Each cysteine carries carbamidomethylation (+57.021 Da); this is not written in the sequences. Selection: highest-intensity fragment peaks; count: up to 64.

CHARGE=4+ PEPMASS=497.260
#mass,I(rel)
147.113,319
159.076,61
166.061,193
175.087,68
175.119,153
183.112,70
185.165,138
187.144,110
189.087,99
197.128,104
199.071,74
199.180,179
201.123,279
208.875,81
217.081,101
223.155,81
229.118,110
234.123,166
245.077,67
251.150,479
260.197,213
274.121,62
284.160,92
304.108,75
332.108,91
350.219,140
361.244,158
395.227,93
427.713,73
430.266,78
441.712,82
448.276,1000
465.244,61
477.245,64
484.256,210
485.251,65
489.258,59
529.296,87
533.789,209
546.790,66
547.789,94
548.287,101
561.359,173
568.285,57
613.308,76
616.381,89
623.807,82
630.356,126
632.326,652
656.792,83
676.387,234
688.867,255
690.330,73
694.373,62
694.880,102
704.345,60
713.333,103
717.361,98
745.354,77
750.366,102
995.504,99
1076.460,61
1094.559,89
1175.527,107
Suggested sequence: IHVDKECLVSEDISTLK [98%]
Modified residues: only the fixed ones; Molecular formula: C85H144N22O30S; Intensity explained: 40%; Bonds covered: 12 of 16; Stretches of unproven order: I1-H2, K5-C7, S10-E11
Peak annotations:
* 147.113 = y1
* 223.155 = a2
* 251.150 = b2
* 260.197 = y2
* 332.108 = internal-SED
* 350.219 = b3
* 361.244 = y3
* 430.266 = y4-H2O
* 441.712 = b7²⁺
* 448.276 = y4
* 465.244 = b4
* 547.789 = b9²⁺
* 548.287 = b9²⁺ M+1
* 561.359 = y5
* 676.387 = y6
* 713.333 = b12²⁺
* 995.504 = b8
* 1094.559 = b9

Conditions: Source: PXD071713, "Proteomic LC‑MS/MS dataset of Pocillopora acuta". Sample origin: Pocillopora acuta. Recorded for this sample: material: whole larvae (pool of 10); time: stage 4 settler. The protease used was trypsin. Data were collected with HCD fragmentation on Q Exactive HF.